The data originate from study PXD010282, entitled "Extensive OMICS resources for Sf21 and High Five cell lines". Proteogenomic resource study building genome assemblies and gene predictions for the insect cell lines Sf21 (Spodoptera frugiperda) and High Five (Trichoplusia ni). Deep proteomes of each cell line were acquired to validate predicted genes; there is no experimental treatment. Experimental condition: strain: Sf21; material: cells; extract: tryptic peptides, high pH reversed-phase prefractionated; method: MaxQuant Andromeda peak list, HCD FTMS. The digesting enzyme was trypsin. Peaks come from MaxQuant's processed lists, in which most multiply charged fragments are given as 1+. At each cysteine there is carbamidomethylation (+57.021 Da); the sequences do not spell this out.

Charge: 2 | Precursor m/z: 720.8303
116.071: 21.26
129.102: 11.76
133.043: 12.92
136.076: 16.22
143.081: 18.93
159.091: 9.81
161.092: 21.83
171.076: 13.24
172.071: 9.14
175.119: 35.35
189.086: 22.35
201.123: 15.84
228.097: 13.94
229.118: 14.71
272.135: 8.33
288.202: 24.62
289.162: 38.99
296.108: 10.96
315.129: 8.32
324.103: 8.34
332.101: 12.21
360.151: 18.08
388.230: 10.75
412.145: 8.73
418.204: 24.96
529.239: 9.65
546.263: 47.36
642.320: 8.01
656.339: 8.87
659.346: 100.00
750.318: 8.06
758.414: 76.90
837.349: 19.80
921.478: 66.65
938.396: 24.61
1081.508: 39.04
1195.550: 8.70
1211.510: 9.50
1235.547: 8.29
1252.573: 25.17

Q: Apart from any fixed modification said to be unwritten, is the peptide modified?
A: No reportable modification.

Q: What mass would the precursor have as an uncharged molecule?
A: M = (m/z − 1.00728) × 2 = 1439.646 Da.

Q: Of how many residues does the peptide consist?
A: The peptide has 12 residues.

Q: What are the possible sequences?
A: STGNCYVLQENR 99%

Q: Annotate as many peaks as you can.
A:
ion	m/z
C(cam) immonium	133.043
Y immonium	136.076
a2	161.092
b2-H2O	171.076
internal GN	172.071
y1	175.119
b2	189.086
b3-H2O	228.097
y2-NH3	272.135
y2	289.162
internal CY-CO	296.108
internal CY	324.103
internal GNC	332.101
b4	360.151
y3	418.204
y4-NH3	529.239
y4	546.263
y5-NH3	642.320
y5	659.346
y6	758.414
y7	921.478
y8	1081.508
y9	1195.550
y10-NH3	1235.547
y10	1252.573

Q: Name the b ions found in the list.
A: b2 and b4.

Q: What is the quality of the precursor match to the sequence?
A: Theory gives m/z 720.8304; the error is then -0.2 ppm.

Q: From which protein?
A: Isoleucine--tRNA ligase, cytoplasmic (LOC118274277, A0A2H1W1Y2, Spodoptera frugiperda), residues 252 to 263.